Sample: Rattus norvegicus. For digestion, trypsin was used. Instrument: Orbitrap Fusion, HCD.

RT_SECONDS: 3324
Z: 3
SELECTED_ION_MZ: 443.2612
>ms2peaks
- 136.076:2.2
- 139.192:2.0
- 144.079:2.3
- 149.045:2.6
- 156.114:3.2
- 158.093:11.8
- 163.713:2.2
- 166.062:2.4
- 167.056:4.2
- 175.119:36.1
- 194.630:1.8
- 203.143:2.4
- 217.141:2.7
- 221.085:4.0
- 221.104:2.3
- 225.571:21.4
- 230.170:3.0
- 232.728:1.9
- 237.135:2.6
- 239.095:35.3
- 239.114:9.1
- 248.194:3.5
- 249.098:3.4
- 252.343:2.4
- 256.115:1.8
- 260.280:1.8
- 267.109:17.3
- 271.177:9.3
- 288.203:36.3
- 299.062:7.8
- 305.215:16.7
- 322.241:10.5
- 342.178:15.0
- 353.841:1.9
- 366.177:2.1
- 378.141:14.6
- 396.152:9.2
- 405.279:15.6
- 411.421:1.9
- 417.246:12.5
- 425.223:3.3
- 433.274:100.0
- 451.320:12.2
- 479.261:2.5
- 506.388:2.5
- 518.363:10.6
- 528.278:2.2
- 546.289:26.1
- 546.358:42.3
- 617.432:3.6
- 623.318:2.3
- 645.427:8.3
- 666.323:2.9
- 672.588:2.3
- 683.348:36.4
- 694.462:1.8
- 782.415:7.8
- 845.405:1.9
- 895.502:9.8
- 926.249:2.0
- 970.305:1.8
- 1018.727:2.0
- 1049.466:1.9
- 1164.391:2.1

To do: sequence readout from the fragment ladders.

The precursor at m/z 443.2612, charge 3+, has a neutral mass of 1326.762 Da.

y ladder (C-terminus first), start = water + proton (19.018):
y1 175.119: +156.101 = R
y2 288.203: +113.084 = L/I
y3 417.246: +129.043 = E
y4 546.289: +129.043 = E
y5 683.348: +137.059 = H
y6 782.415: +99.067 = V
y7 895.502: +113.087 = L/I
Delta (MH+ - last y): 432.27 = Q with the terminal +304.21

Take a proton (1.007) as the start and read the b series from the N-terminus:
b1 433.274: +432.267 = Q with the terminal +304.21
b2 546.358: +113.084 = L/I
b3 645.427: +99.069 = V

Match: [TMTpro]-QLVHEELR, calculated mass 1326.758 Da. The steps do not tell L from I, so the letters chosen there are not shown by the ladders.

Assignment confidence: very high
Identified fragments: 433.274 -> b1; 546.358 -> b2; 683.348 -> y5; 288.203 -> y2; 175.119 -> y1; 546.289 -> y4; 267.109 -> int(HE); 305.215 -> cleaved tag; 405.279 -> a1; 342.178 -> y5++; 378.141 -> int(HEE-H2O); 417.246 -> y3; 158.093 -> y1-NH3; 518.363 -> a2; 895.502 -> y7; 271.177 -> y2-NH3; 396.152 -> int(HEE); 239.114 -> int(HE-CO); 645.427 -> b3; 782.415 -> y6; 617.432 -> a3; 249.098 -> int(HE-H2O); 666.323 -> y5-NH3; 237.135 -> int(VH); 479.261 -> int(LVHE); 528.278 -> y4-H2O; 366.177 -> int(VHE)